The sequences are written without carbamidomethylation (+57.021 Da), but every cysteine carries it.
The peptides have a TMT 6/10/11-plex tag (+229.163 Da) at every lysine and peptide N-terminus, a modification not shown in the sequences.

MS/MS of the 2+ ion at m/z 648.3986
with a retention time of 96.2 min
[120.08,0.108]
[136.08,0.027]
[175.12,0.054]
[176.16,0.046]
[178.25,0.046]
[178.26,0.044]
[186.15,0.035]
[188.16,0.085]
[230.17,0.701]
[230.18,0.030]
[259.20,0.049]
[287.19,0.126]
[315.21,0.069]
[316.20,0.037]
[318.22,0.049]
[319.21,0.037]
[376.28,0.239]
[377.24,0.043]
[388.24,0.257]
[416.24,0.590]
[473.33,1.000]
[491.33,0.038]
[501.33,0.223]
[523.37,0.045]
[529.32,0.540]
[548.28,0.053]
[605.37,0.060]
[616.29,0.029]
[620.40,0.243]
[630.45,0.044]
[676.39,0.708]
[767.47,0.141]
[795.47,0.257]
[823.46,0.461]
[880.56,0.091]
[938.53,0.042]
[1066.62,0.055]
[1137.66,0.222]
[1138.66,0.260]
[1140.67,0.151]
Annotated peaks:
376.28: y1+ +K
473.33: y2+ +P
620.40: y3+ +F
767.47: y4+ +F
880.56: y5+ +L
287.19: b1+ +G
416.24: b2+ +E
529.32: b3+ +L
676.39: b4+ +F
823.46: b5+ +F
259.20: a1+
388.24: a2+
501.33: a3+
795.47: a5+
120.08: immonium F
230.17: tag ion
Best hit: GELFFPK
Chance of being right: 99%
Runners-up: -
Precursor error: +10.4 ppm; Matched intensity: 78%; Organism: Desulfitobacterium hafniense; Precursor neutral mass: 1294.783 Da; Residues whose order the peaks leave open: none

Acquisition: The biological source of the sample is Desulfitobacterium hafniense DCB-2. Sample details: strain: DCB-2; material: cells; extract: OFF-Gel peptide fraction; fraction: 07. The peptides come from proteins digested with trypsin. Fragmentation by HCD; spectra measured on Orbitrap Fusion Lumos.